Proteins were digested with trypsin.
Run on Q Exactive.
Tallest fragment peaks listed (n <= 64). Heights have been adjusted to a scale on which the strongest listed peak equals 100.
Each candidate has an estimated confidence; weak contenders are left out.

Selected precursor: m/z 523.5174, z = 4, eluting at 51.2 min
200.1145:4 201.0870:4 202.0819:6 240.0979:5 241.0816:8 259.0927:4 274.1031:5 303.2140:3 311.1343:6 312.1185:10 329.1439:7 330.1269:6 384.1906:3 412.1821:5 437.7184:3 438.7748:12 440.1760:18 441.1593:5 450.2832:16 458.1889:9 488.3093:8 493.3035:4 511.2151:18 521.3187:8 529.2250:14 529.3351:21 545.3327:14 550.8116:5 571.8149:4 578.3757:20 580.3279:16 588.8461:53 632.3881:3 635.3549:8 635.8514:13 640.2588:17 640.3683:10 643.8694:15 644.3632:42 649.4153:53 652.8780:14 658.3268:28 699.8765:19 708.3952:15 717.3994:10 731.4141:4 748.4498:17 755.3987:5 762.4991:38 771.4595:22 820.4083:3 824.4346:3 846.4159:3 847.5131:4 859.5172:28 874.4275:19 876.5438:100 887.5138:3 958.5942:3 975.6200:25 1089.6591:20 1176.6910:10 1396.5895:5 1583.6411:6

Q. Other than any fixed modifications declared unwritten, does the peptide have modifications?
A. None.

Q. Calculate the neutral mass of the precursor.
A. (m/z − 1.00728) × 4 = 2090.040 Da.

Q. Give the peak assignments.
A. 303.2140 y2 +RK, 450.2832 y3 +F, 578.3757 y4 +K, 649.4153 y5 +A, 762.4991 y6 +L, 876.5438 y7 +N, 438.7748 y7^2, 975.6200 y8 +V, 488.3093 y8^2, 1089.6591 y9 +N, 545.3327 y9^2, 1176.6910 y10 +S, 588.8461 y10^2, 652.8780 y11^2 +Q, 717.3994 y12^2 +E, 329.1439 b3 +QAE, 458.1889 b4 +E, 529.2250 b5 +A, 632.3881 y5-NH3, 859.5172 y7-NH3, 958.5942 y8-NH3, 580.3279 y10-NH3^2, 643.8694 y11-H2O^2, 644.3632 y11-NH3^2, 708.3952 y12-H2O^2, 311.1343 b3-H2O, 312.1185 b3-NH3, 440.1760 b4-H2O, 441.1593 b4-NH3, 511.2151 b5-H2O, 640.2588 b6-H2O, 201.0870 internal AE, 202.0819 internal SN, 241.0816 internal EE-H2O, 259.0927 internal EE

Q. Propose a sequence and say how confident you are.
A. QAEEAEEQSNVNLAKFRK (highly likely)

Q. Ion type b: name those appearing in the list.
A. b3, b4 and b5.

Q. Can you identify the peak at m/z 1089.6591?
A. That's y9 at m/z 1089.6591, in other words the last 9 residues (NVNLAKFRK), charge 1+.